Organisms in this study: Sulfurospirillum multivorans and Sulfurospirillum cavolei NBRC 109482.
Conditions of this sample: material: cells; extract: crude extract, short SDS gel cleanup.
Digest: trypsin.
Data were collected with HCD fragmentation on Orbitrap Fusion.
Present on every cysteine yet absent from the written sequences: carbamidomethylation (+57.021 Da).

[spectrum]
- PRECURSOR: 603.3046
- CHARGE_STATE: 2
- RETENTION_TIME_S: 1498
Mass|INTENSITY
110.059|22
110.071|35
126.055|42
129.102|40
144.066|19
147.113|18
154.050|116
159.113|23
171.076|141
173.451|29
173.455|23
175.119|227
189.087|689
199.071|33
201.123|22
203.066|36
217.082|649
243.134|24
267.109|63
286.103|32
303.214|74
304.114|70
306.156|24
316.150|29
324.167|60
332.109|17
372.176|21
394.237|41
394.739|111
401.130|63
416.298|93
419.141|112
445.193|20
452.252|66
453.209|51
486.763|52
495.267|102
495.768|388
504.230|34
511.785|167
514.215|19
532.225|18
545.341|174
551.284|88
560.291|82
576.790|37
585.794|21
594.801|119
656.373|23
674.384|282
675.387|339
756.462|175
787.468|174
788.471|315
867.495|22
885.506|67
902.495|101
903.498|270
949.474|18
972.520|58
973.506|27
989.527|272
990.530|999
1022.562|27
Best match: SESDLEELKR
Probability: 99%
Lower-ranked matches: none close
Calculated monoisotopic mass: 1204.5935 Da | Mass error: +0.9 ppm | Explained intensity: 45% | Backbone bonds with an ion: 8 of 9 | Precursor neutral mass: 1204.595 Da | Order not shown by the fragments: S1-E2
Peak assignments: 175.119 y1 | 189.087 a2 | 199.071 b2-18 | 203.066 internal-SD | 217.082 b2 | 243.134 internal-LE | 286.103 b3-18 | 303.214 y2 | 304.114 b3 | 316.150 internal-SDL | 332.109 internal-ESD | 372.176 internal-LEE | 394.237 y6^2+ | 401.130 b4-18 | 416.298 y3 | 419.141 b4 | 445.193 internal-ESDL | 495.267 y8^2+ | 504.230 a5 | 514.215 b5-18 | 532.225 b5 | 545.341 y4 | 656.373 y5-18 | 674.384 y5 | 787.468 y6 | 902.495 y7 | 989.527 y8